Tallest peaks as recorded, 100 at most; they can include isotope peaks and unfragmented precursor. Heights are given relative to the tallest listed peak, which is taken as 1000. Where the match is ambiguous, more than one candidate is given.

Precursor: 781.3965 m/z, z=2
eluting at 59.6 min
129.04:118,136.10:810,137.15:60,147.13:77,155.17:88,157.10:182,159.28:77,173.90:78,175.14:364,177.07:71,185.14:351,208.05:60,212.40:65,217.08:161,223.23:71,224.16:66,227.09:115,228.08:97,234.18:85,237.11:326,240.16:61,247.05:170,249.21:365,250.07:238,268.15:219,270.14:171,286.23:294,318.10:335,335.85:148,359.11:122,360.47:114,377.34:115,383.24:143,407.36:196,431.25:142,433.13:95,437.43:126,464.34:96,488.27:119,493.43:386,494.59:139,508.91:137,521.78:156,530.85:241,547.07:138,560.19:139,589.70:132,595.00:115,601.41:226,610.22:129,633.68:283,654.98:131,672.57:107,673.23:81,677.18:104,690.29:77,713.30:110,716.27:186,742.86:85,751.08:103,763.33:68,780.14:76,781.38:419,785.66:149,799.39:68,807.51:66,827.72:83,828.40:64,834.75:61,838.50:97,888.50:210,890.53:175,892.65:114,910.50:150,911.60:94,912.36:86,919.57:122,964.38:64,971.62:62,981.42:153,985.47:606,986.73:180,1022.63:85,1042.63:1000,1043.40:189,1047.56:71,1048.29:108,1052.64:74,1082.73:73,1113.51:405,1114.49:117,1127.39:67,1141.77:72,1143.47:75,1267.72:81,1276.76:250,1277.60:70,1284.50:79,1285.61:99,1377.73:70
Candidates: {"IATYAGPGDDAEILR": "99%"}
Formula: C68H108N18O24; Calculated monoisotopic mass: 1560.7784 Da; Intensity explained: 40%; Cleavages seen: 8 of 14; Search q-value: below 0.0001; Organism: Mycolicibacterium smegmatis
Peak labels: 136.10 imm. Y; 157.10 y1-H2O or a2; 175.14 y1; 185.14 b2; 268.15 b3-H2O; 270.14 y2-H2O; 286.23 b3; 383.24 y3-H2O; 431.25 b4-H2O; 493.43 y9 2+; 521.78 y10 2+; 601.41 y5; 713.30 b8-H2O; 828.40 b9-H2O; 888.50 y8; 985.47 y9; 1042.63 y10; 1113.51 y11; 1114.49 y11 iso1; 1143.47 b12-H2O; 1276.76 y12; 1277.60 y12 iso1; 1377.73 y13

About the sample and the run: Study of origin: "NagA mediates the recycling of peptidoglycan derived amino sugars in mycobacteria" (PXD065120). Species: Mycolicibacterium smegmatis. The sample: material: whole cells; medium: Middlebrook 7H9; time: mid-exponential phase (OD600 0.8); genotype: wild type. Digestion of the proteins employed trypsin. Tandem mass spectra were obtained on Orbitrap Fusion. Fragment m/z values are accurate only to about 0.5.